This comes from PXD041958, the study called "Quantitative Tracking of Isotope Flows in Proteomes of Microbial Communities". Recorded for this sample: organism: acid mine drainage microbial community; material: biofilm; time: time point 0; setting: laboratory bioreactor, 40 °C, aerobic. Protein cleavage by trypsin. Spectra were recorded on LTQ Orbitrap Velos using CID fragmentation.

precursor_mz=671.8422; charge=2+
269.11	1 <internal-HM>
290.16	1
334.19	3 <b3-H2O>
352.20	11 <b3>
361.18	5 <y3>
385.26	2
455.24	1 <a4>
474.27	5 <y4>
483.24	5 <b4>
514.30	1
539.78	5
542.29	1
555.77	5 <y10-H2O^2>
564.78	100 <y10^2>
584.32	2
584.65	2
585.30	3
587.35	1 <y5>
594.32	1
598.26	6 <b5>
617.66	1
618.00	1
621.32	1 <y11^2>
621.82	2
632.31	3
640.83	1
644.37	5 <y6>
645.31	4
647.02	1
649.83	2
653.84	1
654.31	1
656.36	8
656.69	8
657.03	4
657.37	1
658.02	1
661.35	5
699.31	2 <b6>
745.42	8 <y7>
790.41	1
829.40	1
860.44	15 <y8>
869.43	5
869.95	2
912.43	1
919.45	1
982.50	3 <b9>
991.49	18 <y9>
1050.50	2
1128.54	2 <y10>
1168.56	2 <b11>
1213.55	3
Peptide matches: {"TLHMDTGIIGER": "99%"}
Formula: C56H95N17O19S | Monoisotopic mass: 1341.6711 Da | Precursor mass error: -0.9 ppm | Share of listed intensity explained: 71%